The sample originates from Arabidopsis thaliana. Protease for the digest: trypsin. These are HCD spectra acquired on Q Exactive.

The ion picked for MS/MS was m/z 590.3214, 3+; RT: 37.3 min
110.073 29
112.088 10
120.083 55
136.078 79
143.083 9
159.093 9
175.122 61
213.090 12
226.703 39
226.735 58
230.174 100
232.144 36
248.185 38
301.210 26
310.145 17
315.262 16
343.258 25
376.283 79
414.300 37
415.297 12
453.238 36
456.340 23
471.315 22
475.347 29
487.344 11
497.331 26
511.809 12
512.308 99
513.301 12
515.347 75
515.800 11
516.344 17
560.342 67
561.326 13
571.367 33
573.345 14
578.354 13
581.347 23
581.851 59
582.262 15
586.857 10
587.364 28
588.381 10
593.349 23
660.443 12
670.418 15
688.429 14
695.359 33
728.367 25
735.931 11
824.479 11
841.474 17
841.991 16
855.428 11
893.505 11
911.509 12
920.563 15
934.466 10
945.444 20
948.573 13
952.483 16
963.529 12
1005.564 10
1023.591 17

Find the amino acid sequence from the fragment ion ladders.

For precursor m/z 590.3214 and charge 3+: neutral mass 1767.942 Da.

y fragments, read from the C-terminus, starting with one water and one proton (19.018):
y1 175.122: +156.104 = R
y3 453.238: +278.116 = a gap, perhaps F + M
y4 582.262: +129.024 = E
y5 695.359: +113.097 = L/I
y7 945.444: +250.085 = a gap, perhaps S + Y
Step from the last y ion to MH+: 823.51 = a gap (residues unknown)

b ions, from the N-terminus, starting at a proton (1.007):
b1 301.210: +300.203 = A with the terminal +229.16
b2 414.300: +113.090 = L/I
b3 515.347: +101.047 = T
b ion 824.479: +309.132 = a gap (residues unknown)
b ion 911.509: +87.030 = S

Between the cleavages of b 911.509 and y 695.359, by the precursor mass: 163.09 = Y

What the steps support is [+229.1629]-ALT[gap 309.132]SYLE[gap 278.116]R; they leave the rest open. I and L are not distinguished.

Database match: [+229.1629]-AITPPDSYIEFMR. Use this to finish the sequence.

PPD accounts for the 309.132 gap (calc. 309.132).
FM accounts for the 278.116 gap (calc. 278.109).
Peptide mass: 1767.907 Da (calculated).

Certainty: confident, 99%
Fragment assignments: 112.088 R-NH3 immonium; 120.083 F immonium; 136.078 Y immonium; 175.122 y(1); 230.174 whole tag; 301.210 b(1); 310.145 int. PPD; 414.300 b(2); 415.297 b(2) iso1; 453.238 y(3); 487.344 a(3); 497.331 b(3)-H2O; 515.347 b(3); 516.344 b(3) iso1; 582.262 y(4); 695.359 y(5); 824.479 b(6); 893.505 b(7)-H2O; 911.509 b(7); 945.444 y(7)